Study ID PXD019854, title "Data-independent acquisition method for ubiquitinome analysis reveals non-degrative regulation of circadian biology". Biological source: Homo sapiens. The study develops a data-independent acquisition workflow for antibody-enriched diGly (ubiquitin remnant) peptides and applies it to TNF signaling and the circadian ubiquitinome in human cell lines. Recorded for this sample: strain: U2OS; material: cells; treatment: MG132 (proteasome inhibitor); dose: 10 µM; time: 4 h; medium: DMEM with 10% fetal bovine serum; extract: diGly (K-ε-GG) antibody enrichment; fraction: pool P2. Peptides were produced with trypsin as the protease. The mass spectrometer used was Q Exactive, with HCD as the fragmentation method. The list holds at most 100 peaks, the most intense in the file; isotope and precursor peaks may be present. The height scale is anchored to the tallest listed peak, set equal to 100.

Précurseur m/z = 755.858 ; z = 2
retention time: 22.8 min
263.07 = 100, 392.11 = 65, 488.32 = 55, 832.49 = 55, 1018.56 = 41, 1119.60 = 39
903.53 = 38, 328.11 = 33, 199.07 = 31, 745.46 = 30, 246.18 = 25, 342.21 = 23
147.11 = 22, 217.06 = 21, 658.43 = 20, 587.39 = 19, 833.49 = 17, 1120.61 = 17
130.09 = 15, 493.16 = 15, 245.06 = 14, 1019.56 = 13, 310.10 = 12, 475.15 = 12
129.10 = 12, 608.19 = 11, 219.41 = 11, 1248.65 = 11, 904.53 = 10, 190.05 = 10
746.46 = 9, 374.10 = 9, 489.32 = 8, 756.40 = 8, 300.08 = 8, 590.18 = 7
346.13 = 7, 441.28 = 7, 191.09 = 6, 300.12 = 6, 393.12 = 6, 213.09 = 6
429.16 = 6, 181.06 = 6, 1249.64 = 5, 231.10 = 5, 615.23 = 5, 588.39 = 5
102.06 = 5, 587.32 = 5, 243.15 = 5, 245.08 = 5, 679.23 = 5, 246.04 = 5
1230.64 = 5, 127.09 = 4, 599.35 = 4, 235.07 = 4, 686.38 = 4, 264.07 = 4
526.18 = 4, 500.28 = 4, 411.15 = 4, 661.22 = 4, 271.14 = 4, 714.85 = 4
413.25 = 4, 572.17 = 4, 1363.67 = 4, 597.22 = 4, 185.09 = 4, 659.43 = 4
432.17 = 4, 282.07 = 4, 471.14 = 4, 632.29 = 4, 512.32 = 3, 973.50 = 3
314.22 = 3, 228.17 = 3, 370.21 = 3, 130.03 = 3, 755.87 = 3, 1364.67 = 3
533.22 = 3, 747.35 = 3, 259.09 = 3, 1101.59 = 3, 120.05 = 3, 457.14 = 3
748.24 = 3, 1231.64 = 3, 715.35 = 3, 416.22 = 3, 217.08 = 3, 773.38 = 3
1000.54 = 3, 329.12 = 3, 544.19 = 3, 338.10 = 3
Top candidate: M(ox)DETDASSAVK(gg)VK
Confidence: high, 99%
Modifications: oxidation on M1 and a diglycine remnant of ubiquitin on K11
Calculated mass: 1509.6981 Da
Intensity explained: 83%
Backbone bonds with an ion: 12 of 12
Ion assignments: 147.11 (y1), 246.18 (y2), 488.32 (y3), 587.39 (y4), 658.43 (y5), 745.46 (y6), 832.49 (y7), 903.53 (y8), 1018.56 (y9), 1119.60 (y10), 1248.65 (y11), 1363.67 (y12), 263.07 (b2), 392.11 (b3), 493.16 (b4), 608.19 (b5), 679.23 (b6), 129.10 (y1-H2O), 130.09 (y1-NH3), 228.17 (y2-H2O), 1000.54 (y9-H2O), 1101.59 (y10-H2O), 1230.64 (y11-H2O), 199.07 (b2-CH4SO), 245.06 (b2-H2O), 328.11 (b3-CH4SO), 374.10 (b3-H2O), 429.16 (b4-CH4SO), 475.15 (b4-H2O), 544.19 (b5-CH4SO), 590.18 (b5-H2O), 615.23 (b6-CH4SO), 661.22 (b6-H2O), 748.24 (b7-H2O), 120.05 (a1), 235.07 (a2), 747.35 (precursor-NH3^2+), 213.09 (internal ET-H2O), 217.08 (internal TD), 231.10 (internal ET), 245.08 (internal DE), 314.22 (internal VK(gg)-CO), 342.21 (internal VK(gg)), 346.13 (internal DET), 413.25 (internal AVK(gg)), 441.28 (internal VK(gg)V), 500.28 (internal SAVK(gg)), 512.32 (internal AVK(gg)V), 102.06 (immonium E), 264.07 (b2 13C), 329.12 (b3-CH4SO 13C), 393.12 (b3 13C), 489.32 (y3 13C), 588.39 (y4 13C), 659.43 (y5 13C), 746.46 (y6 13C), 833.49 (y7 13C), 904.53 (y8 13C), 1019.56 (y9 13C), 1120.61 (y10 13C), 1231.64 (y11-H2O 13C), 1249.64 (y11 13C), 1364.67 (y12 13C)